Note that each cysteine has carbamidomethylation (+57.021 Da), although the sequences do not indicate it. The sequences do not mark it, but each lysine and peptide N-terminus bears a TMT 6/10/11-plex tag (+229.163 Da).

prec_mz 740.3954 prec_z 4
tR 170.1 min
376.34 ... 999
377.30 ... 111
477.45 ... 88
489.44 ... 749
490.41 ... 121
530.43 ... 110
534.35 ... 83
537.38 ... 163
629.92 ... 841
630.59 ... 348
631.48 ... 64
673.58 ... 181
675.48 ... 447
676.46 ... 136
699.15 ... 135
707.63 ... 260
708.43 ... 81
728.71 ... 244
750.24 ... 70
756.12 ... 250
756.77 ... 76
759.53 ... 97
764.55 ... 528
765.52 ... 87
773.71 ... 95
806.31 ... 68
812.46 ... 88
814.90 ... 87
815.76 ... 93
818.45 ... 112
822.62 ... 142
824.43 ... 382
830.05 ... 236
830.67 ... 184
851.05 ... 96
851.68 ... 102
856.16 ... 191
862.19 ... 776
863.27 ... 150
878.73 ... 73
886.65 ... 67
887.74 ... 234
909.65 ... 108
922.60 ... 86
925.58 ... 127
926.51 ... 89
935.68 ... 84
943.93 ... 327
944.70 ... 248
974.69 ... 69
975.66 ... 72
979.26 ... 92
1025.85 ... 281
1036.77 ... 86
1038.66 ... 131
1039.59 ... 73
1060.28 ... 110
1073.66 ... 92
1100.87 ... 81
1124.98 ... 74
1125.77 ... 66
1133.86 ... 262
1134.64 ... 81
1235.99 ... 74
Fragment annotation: y_1 +K 376.34, y_2 +L 489.44, y_3 +W 675.48, y_4 +F 822.62, y_5 +S 909.65, y_9^2 707.63, y_12^2 +SSL 851.05, y_13^2 +A 886.65, y_15^2 +AN 979.26, y_16^2 +D 1036.77, y_17^2 +Q 1100.87, b_4 530.43, b_6 +TQ 759.53, b_9 +QDA 1073.66, b_11^2 +NA 629.92, b_12^2 +S 673.58, b_14^2 +SL 773.71, b_15^2 +L 830.05, b_16^2 +D 887.74, b_18^2 +IY 1025.85, b_21^2 +SFW 1235.99, b_16-H2O^2 878.73, b_19-H2O^2 1060.28, b_20-H2O^2 1133.86, y_14^2 or b_17^2 943.93, y_1 iso1 377.30, y_2 iso1 490.41, y_3 iso1 676.46
Candidates, best first: {"ATGATQQDANASSLLDIYSFWLK": "99%"}
Modifications: only the fixed ones; Formula: C128[13C]8H210N30[15N]2O41; Monoisotopic mass: 2957.5540 Da; Error: -0.5 ppm; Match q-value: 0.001; Precursor neutral mass: 2957.552 Da; Residues whose order the peaks leave open: A1-A4, T5-Q6, S13-L14, I17-Y18

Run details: Sample origin: Mus musculus. Live cells incubated with HMO probes (25 µM, 30 min), UV 365 nm crosslinked, lysed; CuAAC with biotin-PEG4-azide, streptavidin enrichment, on-bead trypsin digestion, TMT labeling, pooled; Orbitrap Fusion/Fusion Lumos LC-MS/MS. Experimental condition: strain: RAW 264.7; material: macrophage cells; extract: streptavidin enrichment of probe-crosslinked proteins. Protein cleavage by trypsin. Precursors were fragmented using CID. Fragment masses are of low resolution, good to about 0.5 m/z.